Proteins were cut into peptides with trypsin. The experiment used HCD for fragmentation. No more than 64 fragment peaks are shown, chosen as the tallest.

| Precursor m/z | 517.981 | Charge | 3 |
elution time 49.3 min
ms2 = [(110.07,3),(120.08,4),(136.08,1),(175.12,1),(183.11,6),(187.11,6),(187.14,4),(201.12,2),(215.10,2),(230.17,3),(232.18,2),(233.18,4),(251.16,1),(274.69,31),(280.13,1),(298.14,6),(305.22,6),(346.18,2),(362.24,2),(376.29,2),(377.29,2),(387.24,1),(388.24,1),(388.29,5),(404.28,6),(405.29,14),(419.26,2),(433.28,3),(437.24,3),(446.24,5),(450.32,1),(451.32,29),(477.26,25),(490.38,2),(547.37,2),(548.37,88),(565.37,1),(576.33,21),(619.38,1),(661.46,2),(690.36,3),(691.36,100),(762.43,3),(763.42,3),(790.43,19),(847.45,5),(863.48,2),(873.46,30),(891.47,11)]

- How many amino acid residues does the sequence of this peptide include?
  9 residues long.

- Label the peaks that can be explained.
  int(VT-18): 183.11
int(DV-28): 187.11
int(VT): 201.12
int(DV): 215.10
y2^2: 274.69
whole tag: 305.22
b1: 362.24
y1: 451.32
b2: 477.26
y2: 548.37
b3: 576.33
y3: 661.46
b4: 691.36
a5: 762.43
b5: 790.43
a6: 863.48
b6-18: 873.46
b6: 891.47

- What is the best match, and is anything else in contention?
  (tmtpro)-GDVDVTLPK(tmtpro)
P(correct): 98%